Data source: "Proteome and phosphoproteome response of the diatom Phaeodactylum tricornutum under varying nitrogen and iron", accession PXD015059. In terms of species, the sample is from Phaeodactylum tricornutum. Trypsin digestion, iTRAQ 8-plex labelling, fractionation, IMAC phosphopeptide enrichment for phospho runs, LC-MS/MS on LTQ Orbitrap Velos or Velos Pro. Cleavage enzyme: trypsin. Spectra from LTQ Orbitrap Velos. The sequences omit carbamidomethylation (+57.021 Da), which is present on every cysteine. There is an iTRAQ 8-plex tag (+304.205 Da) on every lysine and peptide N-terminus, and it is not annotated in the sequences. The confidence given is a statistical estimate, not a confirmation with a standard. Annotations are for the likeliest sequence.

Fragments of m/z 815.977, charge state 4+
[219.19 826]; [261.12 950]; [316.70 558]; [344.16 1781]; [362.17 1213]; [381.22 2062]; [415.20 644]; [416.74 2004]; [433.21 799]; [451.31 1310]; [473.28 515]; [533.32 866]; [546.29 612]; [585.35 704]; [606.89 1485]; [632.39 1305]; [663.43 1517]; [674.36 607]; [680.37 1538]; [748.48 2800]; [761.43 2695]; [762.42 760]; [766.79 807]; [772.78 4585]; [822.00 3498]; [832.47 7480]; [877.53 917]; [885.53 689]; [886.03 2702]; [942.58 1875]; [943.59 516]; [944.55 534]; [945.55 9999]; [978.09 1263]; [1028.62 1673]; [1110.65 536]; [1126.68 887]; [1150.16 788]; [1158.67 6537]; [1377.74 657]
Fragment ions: 451.31 (y1 +K); 606.89 (y5^2+); 663.43 (y6^2+ +L); 748.48 (y8^2+ +GL); 822.00 (y9^2+ +M[+15.9949]); 886.03 (y10^2+ +Q); 942.58 (y11^2+ +I); 978.09 (y12^2+ +A); 1028.62 (y13^2+ +T); 1158.67 (y15^2+ +PY); 772.78 (y15^3+); 533.32 (b2 +DL); 632.39 (b3 +V); 761.43 (b4 +Q[+0.9840]); 832.47 (b5 +A); 945.55 (b6 +I); 1377.74 (b10); 1150.16 (y15-17^2+); 261.12 (PY internal); 344.16 (PYT-18 internal); 362.17 (PYT internal); 433.21 (PYTA internal)
Proposed sequence: DLVQ[+0.9840]AIPYTAIQM[+15.9949]GLLTVEKK
How sure: firm, 99%
Competing matches: none
PTMs: deamidation on Q4 and oxidation on M13
Calculated monoisotopic mass: 3259.8870 Da
Backbone bonds with an ion: 14 of 20
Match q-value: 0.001
Source protein: Aconitate hydratase B (PHATRDRAFT_26290, B7FUR4)
Organism: Phaeodactylum tricornutum
Precursor neutral mass: 3259.879 Da
Residues whose order the peaks leave open: D1-L2, P7-Y8, G14-L15, T17-K20